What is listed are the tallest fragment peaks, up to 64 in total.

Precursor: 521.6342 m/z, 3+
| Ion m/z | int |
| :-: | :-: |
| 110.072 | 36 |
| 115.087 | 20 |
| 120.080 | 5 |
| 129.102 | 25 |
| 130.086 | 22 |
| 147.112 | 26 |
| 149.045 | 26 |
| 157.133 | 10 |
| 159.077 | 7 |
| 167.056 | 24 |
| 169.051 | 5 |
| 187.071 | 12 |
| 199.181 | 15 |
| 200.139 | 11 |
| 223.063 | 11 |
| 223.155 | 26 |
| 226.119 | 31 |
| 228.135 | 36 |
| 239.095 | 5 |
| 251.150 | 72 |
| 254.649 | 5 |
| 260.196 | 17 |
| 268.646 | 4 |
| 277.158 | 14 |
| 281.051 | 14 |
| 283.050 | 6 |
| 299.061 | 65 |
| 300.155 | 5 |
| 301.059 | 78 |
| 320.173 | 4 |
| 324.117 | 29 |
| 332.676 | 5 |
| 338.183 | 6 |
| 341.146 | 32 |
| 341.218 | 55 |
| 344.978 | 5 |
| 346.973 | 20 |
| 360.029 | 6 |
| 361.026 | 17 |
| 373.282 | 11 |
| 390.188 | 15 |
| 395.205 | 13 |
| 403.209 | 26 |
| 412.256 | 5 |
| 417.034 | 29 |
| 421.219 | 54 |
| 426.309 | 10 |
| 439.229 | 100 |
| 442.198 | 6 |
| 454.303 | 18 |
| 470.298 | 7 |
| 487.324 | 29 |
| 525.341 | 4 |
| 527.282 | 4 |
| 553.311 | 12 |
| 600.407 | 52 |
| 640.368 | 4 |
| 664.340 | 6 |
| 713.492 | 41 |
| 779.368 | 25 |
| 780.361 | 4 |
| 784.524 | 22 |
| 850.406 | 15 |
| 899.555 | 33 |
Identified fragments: {"y1": 147.112, "y2": 260.196, "y3": 373.282, "y4": 487.324, "y5": 600.407, "y6": 713.492, "y7": 784.524, "y8": 899.555, "b2": 251.150, "b3": 338.183, "b4": 439.229, "b5^2": 268.646, "b6": 664.340, "b6^2": 332.676, "b7": 779.368, "b7^2": 390.188, "b8": 850.406, "y1-H2O": 129.102, "y1-NH3": 130.086, "y4-NH3": 470.298, "b3-H2O": 320.173, "b4-H2O": 421.219, "a2": 223.155, "int(DA-CO)": 159.077, "int(DA)": 187.071, "int(LN-CO)": 200.139, "int(PQ)": 226.119, "int(LN)": 228.135, "int(DAL)": 300.155, "int(PQD)": 341.146, "int(LLN)": 341.218, "int(ALLN)": 412.256, "int(LLNL)": 454.303, "immonium H": 110.072}
Best candidate: HLSTPQDALLNLIK
Confidence: secure
Mods: none | Calculated monoisotopic mass: 1561.8828 Da | Precursor mass error: -1.3 ppm | Bond coverage: 12 of 13 | Protein: Superkiller protein 3 (SKI3, P17883) | Stretches of unproven order: H1-L2

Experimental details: Sample species: Saccharomyces cerevisiae. Sample details: strain: BY4741; material: cells; genotype: ARD1-protein A tagged; treatment: bait Ard1p (NatA); extract: IgG affinity purification of translating ribosomes (sel-TRAP). The peptides come from proteins digested with trypsin. Instrument = Q Exactive; fragmentation = HCD.